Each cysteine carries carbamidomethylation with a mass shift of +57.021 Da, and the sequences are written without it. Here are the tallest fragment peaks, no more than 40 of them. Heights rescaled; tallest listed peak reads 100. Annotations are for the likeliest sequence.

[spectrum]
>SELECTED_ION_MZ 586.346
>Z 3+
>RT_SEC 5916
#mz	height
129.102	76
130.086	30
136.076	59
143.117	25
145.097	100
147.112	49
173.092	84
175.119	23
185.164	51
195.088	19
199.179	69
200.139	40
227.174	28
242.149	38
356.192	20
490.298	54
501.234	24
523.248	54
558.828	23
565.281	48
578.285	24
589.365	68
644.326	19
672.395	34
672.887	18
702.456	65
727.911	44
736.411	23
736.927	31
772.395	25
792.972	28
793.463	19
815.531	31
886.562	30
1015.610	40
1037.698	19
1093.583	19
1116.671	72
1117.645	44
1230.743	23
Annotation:
147.112	y1 +K
490.298	y4 +SQK
589.365	y5 +V
702.456	y6 +I
815.531	y7 +L
886.562	y8 +A
1015.610	y9 +E
558.828	y10++ +T
672.395	y12++ +NI
792.972	y14++ +LQ
173.092	b2 +TA
129.102	y1-H2O
130.086	y1-NH3
727.911	y13-NH3++
145.097	a2
199.179	int LI-CO
227.174	int LI
242.149	int LQ
356.192	int LQN
Candidate peptides:
- TALQNITEALIVSQKK (confidence 99%)
Modifications: none; Chemical formula: C77H137N21O25; Share of listed intensity explained: 57%; Bonds covered: 10 of 15; From protein: ABC transporter ATP-binding protein (BATR1942_20565, A0ABN3ZKC2); Protein positions: 96-111; Order taken from the database: T1-A2, L3-Q4, N5-I6, S13-K15

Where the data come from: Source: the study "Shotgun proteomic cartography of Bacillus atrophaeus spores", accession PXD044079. The sample material stems from Bacillus atrophaeus ATCC 9372. Recorded for this sample: strain: ATCC 9372; material: spores; extract: SDS-PAGE single band, trypsin digest. The proteins were cleaved with trypsin. Spectrometer: Q Exactive HF.